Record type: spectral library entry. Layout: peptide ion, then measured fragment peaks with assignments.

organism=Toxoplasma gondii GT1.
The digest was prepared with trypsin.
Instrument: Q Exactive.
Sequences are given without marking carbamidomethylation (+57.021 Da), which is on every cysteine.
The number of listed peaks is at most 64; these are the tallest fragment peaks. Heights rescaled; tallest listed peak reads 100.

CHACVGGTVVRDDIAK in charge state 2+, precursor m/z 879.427
129.102 Th / 11 (y1-H2O), 130.087 Th / 5 (y1-NH3), 136.075 Th / 5,
147.113 Th / 6 (y1), 175.118 Th / 6, 210.157 Th / 27,
218.151 Th / 12 (y2), 253.075 Th / 8, 270.103 Th / 10 (a2),
281.071 Th / 18, 298.097 Th / 100 (b2), 304.266 Th / 5,
331.236 Th / 11 (y3), 348.072 Th / 4, 351.128 Th / 7 (b3-H2O),
369.134 Th / 46 (b3), 438.157 Th / 4, 446.265 Th / 5 (y4),
501.170 Th / 6 (a4), 512.141 Th / 7, 529.161 Th / 20 (b4),
537.227 Th / 12, 569.310 Th / 8, 600.241 Th / 8 (a5),
628.233 Th / 20 (b5), 705.306 Th / 4 (b13-H2O²⁺), 705.809 Th / 9 (b13-NH3²⁺),
714.314 Th / 21 (b13²⁺), 717.396 Th / 9 (y6), 730.886 Th / 12 (y14²⁺),
733.377 Th / 10, 733.869 Th / 5, 770.861 Th / 11 (b14²⁺),
771.361 Th / 12 (b14²⁺+i), 795.483 Th / 5, 797.869 Th / 4 (b15-NH3²⁺),
799.407 Th / 8 (y15²⁺), 800.401 Th / 10, 806.367 Th / 21 (b15²⁺),
813.425 Th / 5, 815.386 Th / 10, 816.409 Th / 11,
861.917 Th / 5, 862.405 Th / 7, 870.422 Th / 22 (precursor-H2O²⁺),
870.914 Th / 37 (precursor-NH3²⁺), 877.392 Th / 5, 903.380 Th / 4,
1002.517 Th / 9, 1073.604 Th / 11 (y10), 1112.603 Th / 4 (y11-H2O),
1113.595 Th / 6 (y11-NH3), 1130.615 Th / 59 (y11), 1229.690 Th / 21 (y12),
1244.624 Th / 5, 1261.627 Th / 5, 1312.582 Th / 6 (b12),
1313.614 Th / 4, 1314.654 Th / 5, 1332.656 Th / 8,
1389.718 Th / 38 (y13), 1391.746 Th / 9, 1427.628 Th / 12 (b13),
1460.754 Th / 53 (y14)
Match probability: 99%

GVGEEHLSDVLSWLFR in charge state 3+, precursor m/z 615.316
128.107 Th / 44, 129.102 Th / 32 (a2), 132.102 Th / 100,
135.355 Th / 5, 150.575 Th / 5, 156.102 Th / 54,
159.091 Th / 9 (imm. W), 209.920 Th / 29, 209.946 Th / 26,
233.165 Th / 6, 244.166 Th / 8, 246.123 Th / 6,
251.151 Th / 6, 274.119 Th / 8, 287.198 Th / 10,
304.288 Th / 16, 329.138 Th / 7, 329.229 Th / 9,
347.146 Th / 26, 393.684 Th / 5, 405.865 Th / 7,
435.272 Th / 16 (y3), 502.241 Th / 24, 569.312 Th / 7,
621.352 Th / 16 (y4), 708.385 Th / 57 (y5), 821.464 Th / 13 (y6),
844.423 Th / 7 (y14²⁺), 924.405 Th / 16 (b9), 1023.472 Th / 16 (b10),
1024.488 Th / 7, 1122.591 Th / 12 (y9), 1123.574 Th / 7,
1235.690 Th / 6 (y10), 1236.677 Th / 7
Match probability: 99%

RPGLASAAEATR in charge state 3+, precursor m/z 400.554
84.045 Th / 42 (imm. E-H2O), 84.081 Th / 56, 86.097 Th / 100 (imm. L/I),
87.056 Th / 10, 98.097 Th / 8, 101.071 Th / 10,
102.055 Th / 29 (imm. E), 106.032 Th / 11, 110.071 Th / 29,
112.087 Th / 9 (imm. R-NH3), 115.087 Th / 10 (int. AA-CO), 116.017 Th / 10,
120.081 Th / 59, 129.102 Th / 49, 130.086 Th / 10,
133.043 Th / 12, 136.062 Th / 10, 136.076 Th / 22,
141.102 Th / 8, 143.081 Th / 7 (int. AA), 143.118 Th / 18,
147.113 Th / 12, 155.082 Th / 9 (int. PG), 158.092 Th / 11 (y1-NH3),
159.077 Th / 10 (int. AS), 167.093 Th / 10, 169.097 Th / 9,
173.092 Th / 12 (int. AT), 173.130 Th / 7, 175.119 Th / 61 (y1),
181.097 Th / 9, 201.087 Th / 11 (int. AE), 210.052 Th / 24,
210.074 Th / 8, 214.119 Th / 12, 232.141 Th / 12,
244.165 Th / 9, 253.166 Th / 10, 267.115 Th / 10,
276.166 Th / 12 (y2), 282.665 Th / 14 (b6-H2O²⁺), 286.151 Th / 10,
304.156 Th / 20, 304.268 Th / 7, 312.179 Th / 14,
347.205 Th / 46 (y3), 419.188 Th / 14, 424.267 Th / 25 (b4),
434.218 Th / 10, 458.236 Th / 11 (y4-H2O), 467.309 Th / 11 (a5),
476.246 Th / 63 (y4), 495.302 Th / 23 (b5), 547.284 Th / 59 (y5),
554.338 Th / 8 (a6), 564.323 Th / 32 (b6-H2O), 582.338 Th / 26 (b6),
618.319 Th / 16 (y6), 625.380 Th / 24 (a7), 632.344 Th / 13,
653.373 Th / 38 (b7), 696.414 Th / 9 (a8), 705.355 Th / 10 (y7),
724.408 Th / 12 (b8)
Match probability: 99%

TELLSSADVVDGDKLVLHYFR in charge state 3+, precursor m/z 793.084
175.118 Th / 14 (y1), 185.091 Th / 8, 197.127 Th / 9,
199.181 Th / 15, 201.122 Th / 9 (int. LS), 203.102 Th / 45 (a2),
231.097 Th / 100 (b2), 233.164 Th / 17, 254.148 Th / 9,
261.158 Th / 22, 344.181 Th / 47 (b3), 345.180 Th / 11,
361.133 Th / 12 (int. SSAD), 460.201 Th / 8, 485.250 Th / 15 (y3),
514.761 Th / 14, 570.293 Th / 27, 622.309 Th / 20 (y4),
624.344 Th / 9 (y10²⁺), 635.314 Th / 10, 643.344 Th / 27,
682.356 Th / 9, 731.385 Th / 11 (y12²⁺), 735.392 Th / 29 (y5),
750.346 Th / 12, 756.428 Th / 60, 780.925 Th / 11 (y13²⁺),
781.427 Th / 18 (y13²⁺+i), 784.923 Th / 10, 803.490 Th / 15,
811.375 Th / 10, 821.379 Th / 17, 834.459 Th / 21 (y6),
838.440 Th / 12 (y14²⁺), 858.494 Th / 11, 873.956 Th / 11 (y15²⁺),
875.492 Th / 14, 917.473 Th / 22 (y16²⁺), 947.547 Th / 19 (y7),
948.516 Th / 14, 950.421 Th / 10, 960.992 Th / 52 (y17²⁺),
973.530 Th / 27, 990.472 Th / 13, 1017.527 Th / 29 (y18²⁺),
1019.542 Th / 12, 1065.443 Th / 27, 1074.065 Th / 10 (y19²⁺),
1074.574 Th / 18 (y19²⁺+i), 1075.630 Th / 24 (y8), 1086.613 Th / 16,
1118.606 Th / 13, 1148.479 Th / 14, 1178.561 Th / 11,
1212.465 Th / 16, 1215.642 Th / 15, 1247.687 Th / 28 (y10),
1293.597 Th / 18, 1298.693 Th / 9, 1344.701 Th / 30 (y11-H2O),
1362.710 Th / 34 (y11), 1406.673 Th / 8, 1457.790 Th / 18,
1461.787 Th / 23 (y12)
Match probability: 99%

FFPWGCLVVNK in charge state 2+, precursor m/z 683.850
101.071 Th / 4, 110.072 Th / 3, 120.071 Th / 3,
120.081 Th / 100 (imm. F), 125.071 Th / 18, 128.107 Th / 6,
129.102 Th / 23 (y1-H2O), 130.086 Th / 8 (y1-NH3), 136.076 Th / 7,
143.118 Th / 4, 147.113 Th / 12 (y1), 156.102 Th / 5,
159.092 Th / 7 (imm. W), 175.119 Th / 6, 177.102 Th / 4,
183.150 Th / 3, 201.123 Th / 4, 209.994 Th / 16,
210.018 Th / 7, 218.057 Th / 3 (int. GC), 226.118 Th / 11,
244.129 Th / 7 (y2-NH3), 245.129 Th / 4 (int. FP), 256.144 Th / 34 (int. PW-CO),
261.155 Th / 26 (y2), 267.148 Th / 57 (a2), 274.118 Th / 3,
284.139 Th / 27 (int. PW), 291.170 Th / 4, 295.144 Th / 12 (b2),
304.276 Th / 6, 318.181 Th / 3, 331.142 Th / 9 (int. GCL),
341.160 Th / 8 (int. PWG), 360.223 Th / 18 (y3), 372.248 Th / 6,
373.190 Th / 3 (int. CLV), 373.251 Th / 9, 374.255 Th / 10,
388.218 Th / 3, 412.241 Th / 6, 430.212 Th / 13 (int. GCLV),
459.292 Th / 11 (y4), 473.194 Th / 5, 479.742 Th / 4 (y8-NH3²⁺),
501.188 Th / 11 (int. PWGC), 529.280 Th / 5, 536.783 Th / 59 (y9²⁺),
572.370 Th / 3, 584.323 Th / 6, 586.285 Th / 5,
614.273 Th / 22 (int. PWGCL), 616.293 Th / 4, 686.351 Th / 4,
703.358 Th / 4, 713.342 Th / 28 (int. PWGCLV), 732.407 Th / 7 (y6),
784.419 Th / 4, 789.426 Th / 61 (y7), 794.380 Th / 3,
812.408 Th / 13, 893.445 Th / 3, 975.507 Th / 32 (y8),
1072.560 Th / 29 (y9)
Match probability: 99%